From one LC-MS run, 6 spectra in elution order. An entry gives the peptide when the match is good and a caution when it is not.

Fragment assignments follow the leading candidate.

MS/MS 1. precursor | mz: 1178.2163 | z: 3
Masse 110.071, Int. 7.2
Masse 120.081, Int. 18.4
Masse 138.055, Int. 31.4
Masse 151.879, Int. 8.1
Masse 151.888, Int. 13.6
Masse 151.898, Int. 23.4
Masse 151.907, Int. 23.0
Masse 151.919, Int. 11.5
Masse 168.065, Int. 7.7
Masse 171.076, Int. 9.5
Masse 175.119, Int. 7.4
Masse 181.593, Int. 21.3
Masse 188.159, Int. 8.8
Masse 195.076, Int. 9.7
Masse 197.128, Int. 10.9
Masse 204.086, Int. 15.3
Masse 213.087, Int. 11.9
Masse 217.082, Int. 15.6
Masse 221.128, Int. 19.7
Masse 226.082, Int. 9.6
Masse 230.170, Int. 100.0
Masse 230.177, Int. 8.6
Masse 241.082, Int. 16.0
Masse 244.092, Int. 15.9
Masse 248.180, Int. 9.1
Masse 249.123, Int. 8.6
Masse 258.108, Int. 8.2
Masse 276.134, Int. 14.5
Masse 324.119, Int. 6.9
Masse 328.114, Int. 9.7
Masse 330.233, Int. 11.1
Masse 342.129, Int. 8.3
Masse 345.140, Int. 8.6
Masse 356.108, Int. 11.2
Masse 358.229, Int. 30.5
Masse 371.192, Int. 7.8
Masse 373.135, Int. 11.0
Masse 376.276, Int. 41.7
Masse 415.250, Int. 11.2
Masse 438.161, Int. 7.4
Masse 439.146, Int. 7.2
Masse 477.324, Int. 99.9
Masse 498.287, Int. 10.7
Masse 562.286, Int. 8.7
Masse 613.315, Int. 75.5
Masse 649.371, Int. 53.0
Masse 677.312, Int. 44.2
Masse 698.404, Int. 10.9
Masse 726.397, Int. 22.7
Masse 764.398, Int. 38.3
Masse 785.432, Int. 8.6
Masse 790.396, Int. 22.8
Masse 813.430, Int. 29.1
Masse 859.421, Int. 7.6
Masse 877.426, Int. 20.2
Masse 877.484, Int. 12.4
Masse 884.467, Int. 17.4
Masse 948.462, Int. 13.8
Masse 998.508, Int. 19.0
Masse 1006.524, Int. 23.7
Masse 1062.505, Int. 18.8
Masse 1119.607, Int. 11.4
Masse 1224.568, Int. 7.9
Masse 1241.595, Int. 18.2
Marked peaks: immonium F at 120.081, tag ion at 230.170, a_1 at 330.233, TDQ internal at 345.140, b_1 at 358.229, QLE internal at 371.192, QDE internal at 373.135, y_1 at 376.276, b_2 at 415.250, y_2 at 477.324, b_3-CH4SO at 498.287, b_3 at 562.286, b_4-CH4SO at 613.315, y_4 at 649.371, b_4 at 677.312, b_5-CH4SO at 726.397, y_5 at 764.398, b_5 at 790.396, b_6-CH4SO at 813.430, b_6-H2O at 859.421, b_6 at 877.426, y_6 at 877.484, b_7-CH4SO at 884.467, b_7 at 948.462, b_8-CH4SO at 998.508, y_7 at 1006.524, b_8 at 1062.505, y_8 at 1119.607, b_10-CH4SO at 1241.595
Top candidate: [TMT6plex]-QGM[Oxidation]DLSANQDEETDQETFQLEIDGDTK[TMT6plex] at M+1, 98%
PTMs: a TMT 6/10/11-plex tag on the N-terminus, oxidation on M3 and a TMT 6/10/11-plex tag on K27; Share of listed intensity explained: 66%; Bonds covered: 15 of 26; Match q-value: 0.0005

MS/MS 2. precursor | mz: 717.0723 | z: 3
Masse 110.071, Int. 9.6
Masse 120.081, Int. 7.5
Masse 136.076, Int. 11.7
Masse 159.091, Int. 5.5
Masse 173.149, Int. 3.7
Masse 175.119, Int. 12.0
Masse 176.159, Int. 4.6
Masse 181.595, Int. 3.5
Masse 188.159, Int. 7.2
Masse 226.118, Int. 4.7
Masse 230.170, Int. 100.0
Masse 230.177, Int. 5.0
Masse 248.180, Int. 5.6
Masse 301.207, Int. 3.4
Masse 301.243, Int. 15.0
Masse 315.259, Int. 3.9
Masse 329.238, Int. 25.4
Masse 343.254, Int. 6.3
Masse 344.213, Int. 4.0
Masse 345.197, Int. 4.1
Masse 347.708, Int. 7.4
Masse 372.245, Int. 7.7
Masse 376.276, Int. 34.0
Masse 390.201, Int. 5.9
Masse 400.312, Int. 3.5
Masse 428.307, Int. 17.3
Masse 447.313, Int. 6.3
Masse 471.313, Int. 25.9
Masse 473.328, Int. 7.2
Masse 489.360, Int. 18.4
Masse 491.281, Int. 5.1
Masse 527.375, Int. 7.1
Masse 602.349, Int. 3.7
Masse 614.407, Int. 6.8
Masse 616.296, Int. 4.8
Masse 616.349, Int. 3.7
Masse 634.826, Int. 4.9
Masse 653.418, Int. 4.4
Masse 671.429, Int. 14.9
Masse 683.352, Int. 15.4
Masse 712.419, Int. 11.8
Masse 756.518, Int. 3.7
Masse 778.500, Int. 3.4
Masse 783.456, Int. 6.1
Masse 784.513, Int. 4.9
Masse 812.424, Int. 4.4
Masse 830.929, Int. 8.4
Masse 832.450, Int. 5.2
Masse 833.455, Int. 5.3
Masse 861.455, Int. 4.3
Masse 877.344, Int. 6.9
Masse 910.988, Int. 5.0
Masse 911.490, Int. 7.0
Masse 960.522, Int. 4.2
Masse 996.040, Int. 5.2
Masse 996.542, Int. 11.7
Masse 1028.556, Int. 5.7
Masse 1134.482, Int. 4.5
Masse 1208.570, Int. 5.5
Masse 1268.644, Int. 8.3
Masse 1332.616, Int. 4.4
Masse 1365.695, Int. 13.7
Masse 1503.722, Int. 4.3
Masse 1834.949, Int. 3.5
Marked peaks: immonium W at 159.091, tag ion at 230.170, a_1 at 301.243, b_1 at 329.238, y_1 at 376.276, a_2 at 400.312, b_2 at 428.307, y_2 at 489.360, b_3 at 527.375, b_4 at 614.407, y_9(2+) at 634.826, b_5-H2O at 653.418, b_5 at 671.429, y_10(2+) at 683.352, a_6 at 756.518, b_6 at 784.513, y_14(2+) at 861.455, y_15(2+) at 910.988, y_15(2+) M+1 at 911.490, y_9 at 1268.644, y_10 at 1365.695
Top candidate: [TMT6plex]-VVVSGLPPSGSWQDLK[TMT6plex] with a sodium ion in place of a proton (+21.982 Da) (unlocalised), 90%
Protein match: Serine/arginine-rich splicing factor 1 (SRSF1, Q3YLA6)

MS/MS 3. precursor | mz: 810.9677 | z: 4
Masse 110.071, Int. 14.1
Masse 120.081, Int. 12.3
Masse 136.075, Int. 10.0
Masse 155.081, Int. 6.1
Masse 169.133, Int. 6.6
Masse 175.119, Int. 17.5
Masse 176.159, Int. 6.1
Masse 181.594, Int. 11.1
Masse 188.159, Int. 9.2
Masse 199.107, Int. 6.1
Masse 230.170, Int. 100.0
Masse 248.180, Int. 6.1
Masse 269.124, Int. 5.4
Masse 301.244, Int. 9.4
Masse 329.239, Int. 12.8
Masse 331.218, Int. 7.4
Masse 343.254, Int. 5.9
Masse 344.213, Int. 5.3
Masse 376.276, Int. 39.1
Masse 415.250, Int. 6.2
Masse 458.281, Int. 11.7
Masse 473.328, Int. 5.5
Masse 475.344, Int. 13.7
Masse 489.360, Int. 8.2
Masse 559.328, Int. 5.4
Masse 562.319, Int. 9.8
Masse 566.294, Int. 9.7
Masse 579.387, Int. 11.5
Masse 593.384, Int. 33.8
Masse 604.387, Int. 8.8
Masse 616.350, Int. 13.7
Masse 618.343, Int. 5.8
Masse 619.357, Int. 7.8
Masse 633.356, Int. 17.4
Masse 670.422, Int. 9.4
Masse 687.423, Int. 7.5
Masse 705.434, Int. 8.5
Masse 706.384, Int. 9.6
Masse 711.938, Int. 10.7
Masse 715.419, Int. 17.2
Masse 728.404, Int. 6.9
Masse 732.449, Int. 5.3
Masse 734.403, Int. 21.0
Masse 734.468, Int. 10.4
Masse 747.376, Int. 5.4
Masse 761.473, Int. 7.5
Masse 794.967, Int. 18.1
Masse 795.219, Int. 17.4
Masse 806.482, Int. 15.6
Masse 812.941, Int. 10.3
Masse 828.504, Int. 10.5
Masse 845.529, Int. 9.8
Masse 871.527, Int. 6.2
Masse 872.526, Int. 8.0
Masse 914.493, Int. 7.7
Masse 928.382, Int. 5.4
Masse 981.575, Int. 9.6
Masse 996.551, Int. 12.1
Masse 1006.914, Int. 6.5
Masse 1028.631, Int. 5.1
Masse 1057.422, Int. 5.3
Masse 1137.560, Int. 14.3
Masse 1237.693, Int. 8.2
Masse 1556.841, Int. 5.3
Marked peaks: nothing assigned
Top candidate: unknown

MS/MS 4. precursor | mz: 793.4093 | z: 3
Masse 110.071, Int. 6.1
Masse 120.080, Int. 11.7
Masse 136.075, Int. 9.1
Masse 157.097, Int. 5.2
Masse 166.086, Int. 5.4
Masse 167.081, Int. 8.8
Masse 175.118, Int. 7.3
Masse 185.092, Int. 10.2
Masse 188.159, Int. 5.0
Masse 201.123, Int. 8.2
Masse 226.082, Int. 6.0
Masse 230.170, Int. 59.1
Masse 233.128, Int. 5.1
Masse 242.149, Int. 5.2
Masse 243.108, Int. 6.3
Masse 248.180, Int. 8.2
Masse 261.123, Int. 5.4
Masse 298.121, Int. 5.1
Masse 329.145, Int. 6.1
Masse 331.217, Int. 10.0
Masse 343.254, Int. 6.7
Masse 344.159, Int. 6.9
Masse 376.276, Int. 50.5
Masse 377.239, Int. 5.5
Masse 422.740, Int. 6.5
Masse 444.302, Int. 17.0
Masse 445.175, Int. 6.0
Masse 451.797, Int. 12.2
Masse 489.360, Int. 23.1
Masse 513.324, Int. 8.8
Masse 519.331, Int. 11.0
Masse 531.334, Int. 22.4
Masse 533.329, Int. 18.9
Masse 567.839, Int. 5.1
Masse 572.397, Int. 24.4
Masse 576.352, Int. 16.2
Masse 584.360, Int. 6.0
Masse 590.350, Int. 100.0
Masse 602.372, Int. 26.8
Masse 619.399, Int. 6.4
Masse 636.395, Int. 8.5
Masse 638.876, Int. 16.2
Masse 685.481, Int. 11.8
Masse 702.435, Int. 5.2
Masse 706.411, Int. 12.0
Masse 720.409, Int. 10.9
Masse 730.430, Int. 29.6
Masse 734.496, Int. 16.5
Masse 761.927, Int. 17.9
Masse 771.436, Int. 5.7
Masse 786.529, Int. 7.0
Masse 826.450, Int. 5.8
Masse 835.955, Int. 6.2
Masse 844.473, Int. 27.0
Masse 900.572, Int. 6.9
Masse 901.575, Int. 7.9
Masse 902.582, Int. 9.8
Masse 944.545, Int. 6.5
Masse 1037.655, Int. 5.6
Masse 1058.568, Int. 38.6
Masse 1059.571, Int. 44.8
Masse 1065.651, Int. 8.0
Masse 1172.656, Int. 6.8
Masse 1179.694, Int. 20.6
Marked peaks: immonium F at 120.080, immonium Y at 136.075, y_1 at 166.086, tag ion at 230.170, b_1 at 377.239, EPSM internal at 445.175, b_4(2+) at 451.797, b_5(2+) at 533.329, b_6(2+) at 590.350, b_7(2+) at 638.876, b_8(2+) at 720.409, b_2 at 734.496, b_9-H2O(2+) at 761.927, b_10-H2O(2+) at 826.450, b_4 at 902.582, a_5 at 1037.655, b_5 at 1065.651, b_6 at 1179.694
Top candidate: [TMT6plex]-FK[TMT6plex]PAYNPYTEPSMEVF, 99%
PTMs: a TMT 6/10/11-plex tag on the N-terminus and a TMT 6/10/11-plex tag on K2; Share of listed intensity explained: 37%; Bonds covered: 8 of 15; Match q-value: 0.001

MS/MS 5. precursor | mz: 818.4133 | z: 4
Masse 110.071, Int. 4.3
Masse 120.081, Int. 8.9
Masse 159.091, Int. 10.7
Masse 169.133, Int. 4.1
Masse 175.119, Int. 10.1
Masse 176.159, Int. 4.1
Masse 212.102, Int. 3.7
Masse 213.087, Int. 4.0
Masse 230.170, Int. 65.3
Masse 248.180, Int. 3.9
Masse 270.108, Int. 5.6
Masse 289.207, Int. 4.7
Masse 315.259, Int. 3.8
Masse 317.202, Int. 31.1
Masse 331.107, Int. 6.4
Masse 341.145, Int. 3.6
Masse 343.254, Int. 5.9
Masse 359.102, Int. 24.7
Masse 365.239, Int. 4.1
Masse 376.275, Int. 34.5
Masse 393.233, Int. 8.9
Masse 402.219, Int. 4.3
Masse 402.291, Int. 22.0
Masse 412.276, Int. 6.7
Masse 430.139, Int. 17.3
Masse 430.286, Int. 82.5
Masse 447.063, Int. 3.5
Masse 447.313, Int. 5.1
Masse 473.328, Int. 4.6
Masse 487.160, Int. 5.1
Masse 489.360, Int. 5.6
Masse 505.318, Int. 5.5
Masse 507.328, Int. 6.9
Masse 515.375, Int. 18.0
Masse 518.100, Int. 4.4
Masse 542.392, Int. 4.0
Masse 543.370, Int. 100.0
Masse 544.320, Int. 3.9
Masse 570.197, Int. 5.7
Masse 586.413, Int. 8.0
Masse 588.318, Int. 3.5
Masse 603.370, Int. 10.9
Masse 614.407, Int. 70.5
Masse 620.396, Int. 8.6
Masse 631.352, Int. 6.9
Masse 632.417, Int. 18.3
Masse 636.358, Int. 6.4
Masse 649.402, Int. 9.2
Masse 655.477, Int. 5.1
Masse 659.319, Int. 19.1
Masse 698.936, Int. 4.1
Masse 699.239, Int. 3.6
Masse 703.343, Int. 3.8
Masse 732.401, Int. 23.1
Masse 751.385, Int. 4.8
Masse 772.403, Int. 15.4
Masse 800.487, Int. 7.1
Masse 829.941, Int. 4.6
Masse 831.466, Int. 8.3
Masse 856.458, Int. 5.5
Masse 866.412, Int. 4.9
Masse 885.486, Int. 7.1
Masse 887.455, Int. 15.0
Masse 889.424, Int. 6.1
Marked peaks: immonium F at 120.081, immonium W at 159.091, y_1 at 175.119, tag ion at 230.170, b_2 at 402.219, y_5 at 544.320, y_6 at 631.352, b_5 at 659.319, y_7 at 732.401, b_6 at 772.403, b_11(2+) at 829.941, y_8 at 831.466, b_7 at 885.486, b_12(2+) at 887.455
Top candidate: [TMT6plex]-GDGAELIWDK[TMT6plex]DDPSAM[Oxidation]DFVTSAANLR at M+2, 80%; alternatively [TMT6plex]-GDGAELIWDK[TMT6plex]DDP[Oxidation]SAMDFVTSAANLR at M+2, 10%

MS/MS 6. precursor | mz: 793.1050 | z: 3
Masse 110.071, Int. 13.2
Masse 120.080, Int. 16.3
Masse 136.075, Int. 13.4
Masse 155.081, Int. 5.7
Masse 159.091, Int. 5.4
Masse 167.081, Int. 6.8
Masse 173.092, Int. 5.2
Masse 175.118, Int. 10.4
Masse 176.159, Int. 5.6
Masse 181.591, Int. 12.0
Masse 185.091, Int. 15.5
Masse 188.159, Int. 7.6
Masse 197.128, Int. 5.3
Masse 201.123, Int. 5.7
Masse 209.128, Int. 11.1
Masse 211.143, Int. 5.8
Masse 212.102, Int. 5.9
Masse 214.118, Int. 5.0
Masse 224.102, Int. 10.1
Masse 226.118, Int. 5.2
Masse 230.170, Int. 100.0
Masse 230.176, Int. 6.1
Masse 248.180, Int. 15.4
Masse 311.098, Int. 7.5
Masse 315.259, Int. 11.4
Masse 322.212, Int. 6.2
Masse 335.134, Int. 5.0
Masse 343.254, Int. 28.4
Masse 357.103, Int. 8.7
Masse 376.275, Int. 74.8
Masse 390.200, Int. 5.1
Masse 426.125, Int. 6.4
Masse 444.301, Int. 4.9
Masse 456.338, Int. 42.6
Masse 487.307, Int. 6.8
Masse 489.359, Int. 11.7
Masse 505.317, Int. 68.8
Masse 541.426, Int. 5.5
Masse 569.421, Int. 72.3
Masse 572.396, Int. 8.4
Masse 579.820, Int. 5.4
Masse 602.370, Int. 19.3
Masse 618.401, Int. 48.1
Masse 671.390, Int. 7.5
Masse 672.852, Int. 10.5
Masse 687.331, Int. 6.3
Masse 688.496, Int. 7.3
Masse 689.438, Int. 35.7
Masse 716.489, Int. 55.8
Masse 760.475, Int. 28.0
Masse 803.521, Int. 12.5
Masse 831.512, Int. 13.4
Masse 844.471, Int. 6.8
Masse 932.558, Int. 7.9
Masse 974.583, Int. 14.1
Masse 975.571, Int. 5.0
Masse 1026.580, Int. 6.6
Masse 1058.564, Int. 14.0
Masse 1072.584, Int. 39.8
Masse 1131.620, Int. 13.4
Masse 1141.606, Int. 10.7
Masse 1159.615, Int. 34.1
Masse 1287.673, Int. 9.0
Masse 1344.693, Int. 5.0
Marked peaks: immonium F at 120.080, TA-H2O internal at 155.081, TA internal at 173.092, AAA internal at 214.118, tag ion at 230.170, a_1 at 315.259, b_1 at 343.254, SDGN[Ammonia-loss] internal at 357.103, y_1 at 376.275, b_2 at 456.338, y_2-H2O at 487.307, y_2 at 505.317, a_3 at 541.426, b_3 at 569.421, y_3 at 618.401, a_4 at 688.496, y_4 at 689.438, b_4 at 716.489, y_5 at 760.475, b_5 at 803.521, y_6 at 831.512, y_7 at 932.558, b_7 at 975.571, b_8 at 1072.584, a_9 at 1131.620, b_9-H2O at 1141.606, b_9 at 1159.615, b_10 at 1287.673, b_11 at 1344.693
Top candidate: [TMT6plex]-LLLFSDGN[Ammonia-loss]SQGTTAAAIEK[TMT6plex], 75%; alternatively anything else, 25%

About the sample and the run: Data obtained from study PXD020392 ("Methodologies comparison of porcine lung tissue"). Sample origin: Sus scrofa domesticus. The study compares lung proteomes of control pigs and pigs that breathed hydrogen sulfide, using this as a test case for MS2, SPS-MS3 and real-time-search MS3 acquisition of TMT-labelled peptides. All conditions are pooled in one TMT 11-plex, so each run holds a mix of control and H2S samples and differs only in acquisition method. Lung proteins extracted by boiling in SDS/NP-40 lysis buffer, BCA and in-gel quantitation, TMT 11-plex labelling, peptide fractionation, Orbitrap LC-MS with MS2, SPS-MS3 or RTS-MS3 acquisition. Conditions of this sample: material: lung tissue; tmt mix: control and hydrogen sulfide inhalation lung samples; fraction: fraction 4. The digesting enzyme was trypsin. MS/MS on Orbitrap Fusion Lumos, fragmentation by HCD.